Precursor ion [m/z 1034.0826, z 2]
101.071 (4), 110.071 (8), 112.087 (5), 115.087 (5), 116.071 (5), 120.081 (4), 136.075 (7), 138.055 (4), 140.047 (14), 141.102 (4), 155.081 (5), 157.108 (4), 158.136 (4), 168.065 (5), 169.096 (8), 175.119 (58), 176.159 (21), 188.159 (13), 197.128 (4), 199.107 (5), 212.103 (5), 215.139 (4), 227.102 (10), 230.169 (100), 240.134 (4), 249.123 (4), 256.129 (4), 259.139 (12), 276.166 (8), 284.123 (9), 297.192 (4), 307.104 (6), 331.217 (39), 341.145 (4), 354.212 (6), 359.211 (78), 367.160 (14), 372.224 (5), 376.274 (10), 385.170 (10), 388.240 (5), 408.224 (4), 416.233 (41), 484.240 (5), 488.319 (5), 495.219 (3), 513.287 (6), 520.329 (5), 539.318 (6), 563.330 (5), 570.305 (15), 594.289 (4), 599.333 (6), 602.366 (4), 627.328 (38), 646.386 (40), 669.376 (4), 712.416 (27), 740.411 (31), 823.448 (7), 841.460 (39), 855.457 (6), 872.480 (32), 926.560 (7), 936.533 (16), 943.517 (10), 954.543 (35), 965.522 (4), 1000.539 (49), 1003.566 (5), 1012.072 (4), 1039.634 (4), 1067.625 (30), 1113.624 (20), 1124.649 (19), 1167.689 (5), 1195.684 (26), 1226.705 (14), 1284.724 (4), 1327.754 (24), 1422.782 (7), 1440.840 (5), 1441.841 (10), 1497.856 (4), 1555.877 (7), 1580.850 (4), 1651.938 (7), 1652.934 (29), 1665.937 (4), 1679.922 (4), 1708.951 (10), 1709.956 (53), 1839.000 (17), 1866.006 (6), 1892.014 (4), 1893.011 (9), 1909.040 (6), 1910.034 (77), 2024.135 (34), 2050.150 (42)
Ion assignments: 175.119 y1 +R, 276.166 y2 +T, 488.319 y4 +VL, 646.386 y6 +GT, 872.480 y8 +PQ(+0.98), 943.517 y9 +A, 1000.539 y10 +G, 1113.624 y11 +I, 1226.705 y12 +L, 1327.754 y13 +T, 1440.840 y14 +I, 1497.856 y15 +G, 1651.938 y17 +PG, 1708.951 y18 +G, 359.211 b1 +(+229.16)-E, 416.233 b2 +G, 513.287 b3 +P, 570.305 b4 +G, 627.328 b5 +G, 740.411 b6 +I, 841.460 b7 +T, 954.543 b8 +L, 1067.625 b9 +I, 1124.649 b10 +G, 1195.684 b11 +A, 157.108 y1-H2O, 259.139 y2-NH3, 372.224 y3-NH3, 855.457 y8-NH3, 823.448 b7-H2O, 936.533 b8-H2O, 331.217 a1, 388.240 a2, 599.333 a5, 712.416 a6, 1039.634 a9, 1167.689 a11, 141.102 int(AP-CO), 155.081 int(GP), 169.096 int(AP), 197.128 int(IT-H2O), 199.107 int(PQ(+0.98)-CO), 212.103 int(GPG), 215.139 int(IT), 227.102 int(PQ(+0.98)), 284.123 int(PQ(+0.98)G), 385.170 int(PQ(+0.98)GT), 484.240 int(PQ(+0.98)GTV), 539.318 int(PGGITL), 112.087 Imm-R-NH3, 230.169 whole tag
Plausible peptides:
1. (+229.16)-EGPGGITLIGAPQ(+0.98)GTVLTR	0.98
Formula: C88[13C]4H156N23[15N]O29; Calculated mass: 2066.1575 Da; Intensity explained: 65%; Backbone bonds with an ion: 15 of 18; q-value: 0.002; From protein: Fibrillar collagen NC1 domain-containing protein (NEMVEDRAFT_v1g240903, A7RV65); Taxon: Nematostella vectensis; Residues whose order the peaks leave open: P12-Q13, G14-T15, V16-L17

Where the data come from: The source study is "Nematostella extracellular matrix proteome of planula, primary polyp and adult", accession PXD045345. The sample was sourced from Nematostella vectensis. Sample conditions: material: decellularized mesoglea (extracellular matrix). Proteolysis: trypsin. MS instrument: Q Exactive.